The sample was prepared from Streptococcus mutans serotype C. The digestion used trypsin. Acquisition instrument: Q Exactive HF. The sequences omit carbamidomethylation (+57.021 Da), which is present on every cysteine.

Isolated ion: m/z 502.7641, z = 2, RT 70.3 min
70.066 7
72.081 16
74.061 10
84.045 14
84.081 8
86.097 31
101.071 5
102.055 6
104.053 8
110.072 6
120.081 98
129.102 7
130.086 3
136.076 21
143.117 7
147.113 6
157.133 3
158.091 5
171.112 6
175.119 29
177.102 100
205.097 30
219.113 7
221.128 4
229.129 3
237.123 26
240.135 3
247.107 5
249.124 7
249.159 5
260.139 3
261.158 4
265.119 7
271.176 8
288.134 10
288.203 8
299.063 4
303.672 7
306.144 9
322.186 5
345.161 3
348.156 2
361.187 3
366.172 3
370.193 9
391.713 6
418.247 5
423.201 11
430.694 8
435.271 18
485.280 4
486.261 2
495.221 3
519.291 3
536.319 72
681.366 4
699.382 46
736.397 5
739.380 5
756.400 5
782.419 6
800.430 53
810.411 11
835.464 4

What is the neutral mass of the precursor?
1003.514 Da, obtained as 2 × (m/z − 1.00728).

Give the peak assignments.
175.119 -> y1 +R, 288.203 -> y2 +L, 435.271 -> y3 +F, 536.319 -> y4 +T, 699.382 -> y5 +Y, 800.430 -> y6 +T, 205.097 -> b2 +GF, 306.144 -> b3 +T, 158.091 -> y1-NH3, 271.176 -> y2-NH3, 418.247 -> y3-NH3, 519.291 -> y4-NH3, 681.366 -> y5-H2O, 782.419 -> y6-H2O, 391.713 -> y6-H2O++, 288.134 -> b3-H2O, 177.102 -> a2, 221.128 -> int. FT-CO, 237.123 -> int. TY-CO, 247.107 -> int. TY-H2O, 249.124 -> int. FT, 261.158 -> int. FL, 265.119 -> int. TY, 74.061 -> imm T, 86.097 -> imm L/I, 120.081 -> imm F, 136.076 -> imm Y

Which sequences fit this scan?
GFTYTFLR [99%]

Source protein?
SDR family oxidoreductase (IGS65_004125, A0AAX1K660), residues 126 to 133.

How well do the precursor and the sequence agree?
The m/z calculates to 502.7636, so the error is +0.9 ppm.

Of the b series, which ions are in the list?
b2 and b3.

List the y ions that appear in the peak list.
y1, y2, y3, y4, y5 and y6.